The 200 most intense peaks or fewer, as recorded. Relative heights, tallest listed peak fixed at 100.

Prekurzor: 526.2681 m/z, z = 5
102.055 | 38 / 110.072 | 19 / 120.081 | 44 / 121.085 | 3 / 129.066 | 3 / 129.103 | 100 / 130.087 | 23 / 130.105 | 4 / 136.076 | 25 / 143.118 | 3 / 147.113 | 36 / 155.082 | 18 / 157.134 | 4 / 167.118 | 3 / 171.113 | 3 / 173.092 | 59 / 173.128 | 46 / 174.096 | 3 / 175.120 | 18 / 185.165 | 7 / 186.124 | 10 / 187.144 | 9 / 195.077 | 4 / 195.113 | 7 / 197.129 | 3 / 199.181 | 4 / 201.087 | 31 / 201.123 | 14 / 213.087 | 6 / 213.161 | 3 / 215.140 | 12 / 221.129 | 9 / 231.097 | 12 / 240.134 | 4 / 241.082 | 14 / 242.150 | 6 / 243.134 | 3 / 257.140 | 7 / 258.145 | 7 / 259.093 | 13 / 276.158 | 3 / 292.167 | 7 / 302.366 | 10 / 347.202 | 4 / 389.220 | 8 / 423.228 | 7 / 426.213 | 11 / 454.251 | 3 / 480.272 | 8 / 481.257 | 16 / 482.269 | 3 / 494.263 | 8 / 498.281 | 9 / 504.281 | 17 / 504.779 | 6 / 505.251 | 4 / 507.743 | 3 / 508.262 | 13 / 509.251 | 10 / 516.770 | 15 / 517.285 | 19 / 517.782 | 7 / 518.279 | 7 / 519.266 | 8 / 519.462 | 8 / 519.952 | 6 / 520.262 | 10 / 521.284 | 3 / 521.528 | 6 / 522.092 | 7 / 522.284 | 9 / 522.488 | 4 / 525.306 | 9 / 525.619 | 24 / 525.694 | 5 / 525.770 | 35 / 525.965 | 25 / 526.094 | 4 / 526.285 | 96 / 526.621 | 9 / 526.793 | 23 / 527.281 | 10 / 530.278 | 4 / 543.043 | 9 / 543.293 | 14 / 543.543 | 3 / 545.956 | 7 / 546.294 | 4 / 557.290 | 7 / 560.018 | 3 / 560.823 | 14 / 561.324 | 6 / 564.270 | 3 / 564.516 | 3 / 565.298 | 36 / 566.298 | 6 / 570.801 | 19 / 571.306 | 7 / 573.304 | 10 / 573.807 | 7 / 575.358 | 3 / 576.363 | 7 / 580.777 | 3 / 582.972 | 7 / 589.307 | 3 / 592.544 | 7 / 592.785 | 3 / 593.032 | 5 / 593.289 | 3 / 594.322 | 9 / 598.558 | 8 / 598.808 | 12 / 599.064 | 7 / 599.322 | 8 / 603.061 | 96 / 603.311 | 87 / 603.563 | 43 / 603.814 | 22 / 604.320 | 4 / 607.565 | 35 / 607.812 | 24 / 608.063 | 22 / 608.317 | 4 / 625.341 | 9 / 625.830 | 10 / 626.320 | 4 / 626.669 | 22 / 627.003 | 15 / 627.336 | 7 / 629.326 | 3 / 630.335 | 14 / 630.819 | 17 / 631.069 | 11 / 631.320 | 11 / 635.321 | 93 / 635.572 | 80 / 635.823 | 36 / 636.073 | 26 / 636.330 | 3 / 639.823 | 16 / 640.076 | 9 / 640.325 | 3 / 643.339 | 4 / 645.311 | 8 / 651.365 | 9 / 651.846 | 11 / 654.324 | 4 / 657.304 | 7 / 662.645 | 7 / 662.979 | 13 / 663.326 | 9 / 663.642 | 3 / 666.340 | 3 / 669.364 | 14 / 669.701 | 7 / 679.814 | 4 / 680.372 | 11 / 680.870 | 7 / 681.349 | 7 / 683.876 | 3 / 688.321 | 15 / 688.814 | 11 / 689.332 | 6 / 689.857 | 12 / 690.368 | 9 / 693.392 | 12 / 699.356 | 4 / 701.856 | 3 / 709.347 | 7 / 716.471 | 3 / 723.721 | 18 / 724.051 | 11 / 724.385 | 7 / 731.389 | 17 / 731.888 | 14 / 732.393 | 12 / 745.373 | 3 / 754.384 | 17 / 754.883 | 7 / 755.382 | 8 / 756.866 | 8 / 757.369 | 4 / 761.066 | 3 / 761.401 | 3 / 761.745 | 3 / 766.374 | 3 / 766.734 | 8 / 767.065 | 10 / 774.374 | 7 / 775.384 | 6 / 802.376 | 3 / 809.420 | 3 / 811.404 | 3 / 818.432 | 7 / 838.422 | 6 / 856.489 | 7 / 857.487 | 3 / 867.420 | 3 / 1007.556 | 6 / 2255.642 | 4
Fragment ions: Imm-E = 102.055, Imm-F = 120.081, Imm-F M+1 = 121.085, y1-H2O = 129.103, y1-NH3 = 130.087, y1-H2O M+1 = 130.105, Imm-Y = 136.076, y1 = 147.113, a2 = 173.092, a2 M+1 = 174.096, b2 = 201.087, y2-H2O = 258.145, y2 = 276.158, y6++ = 347.202, y3 = 423.228, y4 = 494.263, y9++ = 504.281, y9++ M+1 = 504.779, y14+++ = 545.956, y14+++ M+1 = 546.294, y10++ = 560.823, y10++ M+1 = 561.324, y5 = 565.298, y5 M+1 = 566.298, y11++ = 625.341, y16+++ = 626.669, y16+++ M+1 = 627.003, y16+++ M+2 = 627.336, y17+++ = 669.364, y17+++ M+1 = 669.701, y12-NH3++ = 681.349, y12++ = 689.857, y6 = 693.392, y18+++ = 723.721, y18+++ M+1 = 724.051, y18+++ M+2 = 724.385, y13-H2O++ = 745.373, y13++ = 754.384, y13++ M+1 = 754.883, y13++ M+2 = 755.382, y19+++ = 766.734, y19+++ M+1 = 767.065, b13-NH3++ = 802.376, y14-H2O++ = 809.420, y14++ = 818.432, y9 = 1007.556
ID: AEEEYKLEKEEEISNLKAAFEK
Conf.: confident
Runners-up: nothing close
Theoretical neutral mass: 2626.3014 Da | Error: +1.0 ppm | Intensity explained: 28% | Protein match: Rho-associated protein kinase 1 (ROCK1, Q13464) | Residues: 969-990 | Protein's organism: Homo sapiens | Residues the ladder does not order: A1-E2, L7-E8, S14-L16

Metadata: The sample originates from Homo sapiens. The peptides result from digestion with trypsin. The fragments were produced by HCD.